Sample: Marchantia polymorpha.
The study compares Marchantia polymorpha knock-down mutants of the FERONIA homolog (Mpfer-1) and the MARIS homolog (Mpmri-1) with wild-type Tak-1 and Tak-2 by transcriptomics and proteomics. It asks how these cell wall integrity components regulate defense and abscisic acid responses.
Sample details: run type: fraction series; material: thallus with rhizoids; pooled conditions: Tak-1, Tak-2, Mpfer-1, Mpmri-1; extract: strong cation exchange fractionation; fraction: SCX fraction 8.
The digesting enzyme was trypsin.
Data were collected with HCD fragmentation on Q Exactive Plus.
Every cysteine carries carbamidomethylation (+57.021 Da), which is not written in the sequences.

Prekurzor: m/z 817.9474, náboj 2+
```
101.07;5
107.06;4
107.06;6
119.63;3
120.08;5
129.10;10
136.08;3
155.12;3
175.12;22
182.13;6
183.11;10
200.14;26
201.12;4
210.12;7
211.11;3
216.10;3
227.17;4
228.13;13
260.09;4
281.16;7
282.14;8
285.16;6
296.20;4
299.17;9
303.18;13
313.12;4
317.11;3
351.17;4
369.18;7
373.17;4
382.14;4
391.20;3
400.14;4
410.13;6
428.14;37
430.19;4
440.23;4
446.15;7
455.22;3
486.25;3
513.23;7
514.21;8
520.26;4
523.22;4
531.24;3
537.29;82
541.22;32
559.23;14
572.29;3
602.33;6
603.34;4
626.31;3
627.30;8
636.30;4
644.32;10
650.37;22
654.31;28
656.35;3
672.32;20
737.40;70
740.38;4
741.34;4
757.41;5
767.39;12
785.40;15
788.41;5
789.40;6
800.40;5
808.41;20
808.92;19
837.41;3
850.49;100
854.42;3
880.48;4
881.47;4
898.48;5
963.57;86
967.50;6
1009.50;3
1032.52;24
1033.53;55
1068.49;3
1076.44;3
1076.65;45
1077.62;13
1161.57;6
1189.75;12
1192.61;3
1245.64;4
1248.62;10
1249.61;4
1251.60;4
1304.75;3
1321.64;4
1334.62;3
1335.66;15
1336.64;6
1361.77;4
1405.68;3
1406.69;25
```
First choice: EGSGDLLILSLPHQR [99%]
PTMs: none
Formula: C71H119N21O23
Monoisotopic mass: 1633.8788 Da
Intensity explained: 59%
Bond coverage: 11 of 14
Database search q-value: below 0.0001
What each peak is: y_1 (175.12) | y_2 (303.18) | y_3 (440.23) | y_4 (537.29) | y_5 (650.37) | y_6 (737.40) | y_7 (850.49) | y_8 (963.57) | y_9 (1076.65) | y_10 (1189.75) | y_12 (1361.77) | b_5 (446.15) | b_6 (559.23) | b_7 (672.32) | b_8 (785.40) | b_9 (898.48) | y_4-NH3 (520.26) | b_4-H2O (313.12) | b_5-H2O (428.14) | b_6-H2O (541.22) | b_7-H2O (654.31) | b_8-H2O (767.39) | b_9-H2O (880.48) | b_10-H2O (967.50) | a_6 (531.24) | a_7 (644.32) | a_8 (757.41) | int LS-H2O (183.11) | int LS (201.12) | int LL (227.17) | int SGD (260.09) | int GSGD (317.11) | int SGDL (373.17) | imm. Q (101.07)
Likely interfering peptide: QVASSQPFGEWLQR [z=2] - b_2 (228.13) | b_3 (299.17) | y_6 (788.41) | y_8 (1032.52) | y_12 (1405.68)